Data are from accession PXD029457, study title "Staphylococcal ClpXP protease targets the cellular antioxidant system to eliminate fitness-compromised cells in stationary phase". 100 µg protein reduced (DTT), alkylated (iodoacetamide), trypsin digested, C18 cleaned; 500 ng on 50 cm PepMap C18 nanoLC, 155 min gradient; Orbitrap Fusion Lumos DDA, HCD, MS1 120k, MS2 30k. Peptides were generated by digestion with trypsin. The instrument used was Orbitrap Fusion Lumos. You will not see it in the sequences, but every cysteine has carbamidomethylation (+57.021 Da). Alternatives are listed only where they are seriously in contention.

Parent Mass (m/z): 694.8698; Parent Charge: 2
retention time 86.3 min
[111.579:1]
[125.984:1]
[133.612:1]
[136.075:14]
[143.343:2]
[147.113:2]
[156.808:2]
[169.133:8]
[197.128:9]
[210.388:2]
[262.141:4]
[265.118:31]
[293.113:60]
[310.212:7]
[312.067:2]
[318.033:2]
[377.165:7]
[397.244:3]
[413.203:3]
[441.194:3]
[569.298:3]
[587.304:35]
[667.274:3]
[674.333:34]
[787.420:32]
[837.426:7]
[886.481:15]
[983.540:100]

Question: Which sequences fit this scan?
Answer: YELPVISPIDDK, probability 99%

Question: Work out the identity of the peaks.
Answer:
immonium Y: 136.075
y1: 147.113
internal-PV-CO: 169.133
internal-PV: 197.128
y2: 262.141
a2: 265.118
b2: 293.113
internal-LPV: 310.212
y3: 377.165
internal-PVIS: 397.244
internal-SPID: 413.203
y5-H2O: 569.298
y5: 587.304
y6: 674.333
y7: 787.420
y8: 886.481
y9: 983.540

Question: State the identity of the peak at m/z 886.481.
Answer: The peak at m/z 886.481 is y8: the last 8 residues (VISPIDDK), charge 1+.